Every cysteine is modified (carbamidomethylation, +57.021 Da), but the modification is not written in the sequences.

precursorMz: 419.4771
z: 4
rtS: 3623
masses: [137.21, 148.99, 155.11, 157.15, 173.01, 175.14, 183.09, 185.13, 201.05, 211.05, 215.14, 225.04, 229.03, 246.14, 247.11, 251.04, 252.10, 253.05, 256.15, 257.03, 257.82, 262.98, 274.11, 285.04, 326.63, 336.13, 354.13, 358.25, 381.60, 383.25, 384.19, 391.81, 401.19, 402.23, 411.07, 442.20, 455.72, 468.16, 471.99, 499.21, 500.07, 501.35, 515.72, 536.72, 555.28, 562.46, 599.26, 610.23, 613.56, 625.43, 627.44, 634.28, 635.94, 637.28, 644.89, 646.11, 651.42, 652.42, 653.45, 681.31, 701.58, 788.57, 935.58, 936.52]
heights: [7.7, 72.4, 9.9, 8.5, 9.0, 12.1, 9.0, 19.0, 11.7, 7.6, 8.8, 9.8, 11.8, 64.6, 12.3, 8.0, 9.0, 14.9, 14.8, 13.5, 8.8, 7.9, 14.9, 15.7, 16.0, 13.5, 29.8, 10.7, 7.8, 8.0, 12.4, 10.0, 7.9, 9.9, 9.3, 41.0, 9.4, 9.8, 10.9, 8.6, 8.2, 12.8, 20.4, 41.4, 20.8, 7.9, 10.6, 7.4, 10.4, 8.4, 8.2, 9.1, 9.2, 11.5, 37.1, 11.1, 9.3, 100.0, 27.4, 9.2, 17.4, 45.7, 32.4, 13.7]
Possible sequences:
#1 ICLTDHFK[Label:13C(6)15N(2)]PLWAR[Label:13C(6)15N(4)] (99%)
Modifications: a heavy SILAC label on K8 and a heavy SILAC label on R13
Chemical formula: C65[13C]12H117N15[15N]6O18S
Error: -2.3 ppm
Share of listed intensity explained: 45%
Cleavages seen: 10 of 12
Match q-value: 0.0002
Source protein: Ubiquitin-fold modifier-conjugating enzyme 1 (UFC1, Q9Y3C8)
Interpreted peaks:
185.13 y1
256.15 y2
442.20 y3
555.28 y4
652.42 y5
788.57 y6
935.58 y7
536.72 y8²⁺
644.89 y10²⁺
274.11 b2
246.14 a2
701.58 y11²⁺ or b11-H2O²⁺
653.45 y5 M+1
936.52 y7 M+1

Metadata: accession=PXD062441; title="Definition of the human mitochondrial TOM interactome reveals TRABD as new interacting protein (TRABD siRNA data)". In terms of species, the sample is from Homo sapiens. SILAC-labelled HEK293 Flp-In T-REx cells, siRNA knockdown for 72 h, equal lysate amounts mixed, urea lysis, reduction/alkylation, tryptic in-solution digestion; Vanquish Neo UHPLC coupled to Orbitrap Ascend Tribrid. Protein digestion was performed with trypsin. Spectra were recorded on Orbitrap Ascend using HCD fragmentation. Fragment tolerance: 0.5 m/z.